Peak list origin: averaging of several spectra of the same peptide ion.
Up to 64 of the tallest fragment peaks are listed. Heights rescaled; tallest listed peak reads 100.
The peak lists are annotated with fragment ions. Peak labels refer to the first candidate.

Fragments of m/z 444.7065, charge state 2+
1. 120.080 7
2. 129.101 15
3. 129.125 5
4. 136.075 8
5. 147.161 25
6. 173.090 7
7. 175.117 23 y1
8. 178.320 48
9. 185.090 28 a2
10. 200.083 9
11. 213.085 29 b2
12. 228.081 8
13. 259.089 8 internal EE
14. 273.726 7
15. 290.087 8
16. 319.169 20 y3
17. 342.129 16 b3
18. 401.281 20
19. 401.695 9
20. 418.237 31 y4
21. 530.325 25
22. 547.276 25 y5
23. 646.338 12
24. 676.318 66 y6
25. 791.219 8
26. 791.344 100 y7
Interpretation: PDEEVGSR
Estimated probability: 99%
Other possibilities: none in contention
PTMs: none; Calculated mass: 887.3985 Da; Share of listed intensity explained: 61%; Bond coverage: 6 of 7; Organism: Escherichia coli; Order not shown by the fragments: G6-S7

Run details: The analysed material came from Escherichia coli. The fragments were produced by HCD.